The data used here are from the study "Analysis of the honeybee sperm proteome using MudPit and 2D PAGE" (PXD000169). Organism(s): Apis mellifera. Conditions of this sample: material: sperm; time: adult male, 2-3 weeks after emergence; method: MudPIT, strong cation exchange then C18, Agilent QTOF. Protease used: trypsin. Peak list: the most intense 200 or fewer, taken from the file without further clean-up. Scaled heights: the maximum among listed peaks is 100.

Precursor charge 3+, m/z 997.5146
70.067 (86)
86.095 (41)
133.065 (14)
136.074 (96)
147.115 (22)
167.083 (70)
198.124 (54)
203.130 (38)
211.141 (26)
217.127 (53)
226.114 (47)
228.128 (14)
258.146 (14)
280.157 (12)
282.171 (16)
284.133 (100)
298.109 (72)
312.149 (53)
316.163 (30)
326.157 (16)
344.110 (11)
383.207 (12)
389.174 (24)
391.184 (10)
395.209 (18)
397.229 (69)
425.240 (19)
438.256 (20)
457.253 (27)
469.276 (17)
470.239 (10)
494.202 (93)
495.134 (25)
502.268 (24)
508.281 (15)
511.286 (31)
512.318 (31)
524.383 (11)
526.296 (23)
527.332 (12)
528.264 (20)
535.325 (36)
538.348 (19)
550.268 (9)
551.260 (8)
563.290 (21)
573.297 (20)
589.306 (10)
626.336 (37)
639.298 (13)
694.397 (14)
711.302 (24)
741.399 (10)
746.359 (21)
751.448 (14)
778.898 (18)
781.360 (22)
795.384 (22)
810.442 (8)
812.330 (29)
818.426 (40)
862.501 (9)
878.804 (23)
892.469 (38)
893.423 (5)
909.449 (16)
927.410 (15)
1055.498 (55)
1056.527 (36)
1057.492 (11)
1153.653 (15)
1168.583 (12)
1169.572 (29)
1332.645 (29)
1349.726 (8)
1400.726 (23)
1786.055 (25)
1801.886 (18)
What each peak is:
y4++ 284.133
imm. Y 136.074
imm. P 70.067
internal LPW 397.229
y8 1055.498
imm. L/I 86.095
y7 892.469
internal APF 316.163
y9 isotope 1169.572
internal PQYL 502.268
internal PIAPF 526.296
y1 147.115
y6 795.384
y8++ 528.264
b4 425.240
y12++ 778.898
y2-H2O 258.146
y9 1168.583
internal PFPQ 470.239
y4-NH3 550.268
Leading candidate: VDIPSLPWPIAPFPQYLYPLDQYEK isolated at M+1
Est. probability: 0.90
Theoretical neutral mass: 2988.5313 Da
Bond coverage: 8 of 24
Neutral mass: 2989.522 Da (M+1 peak)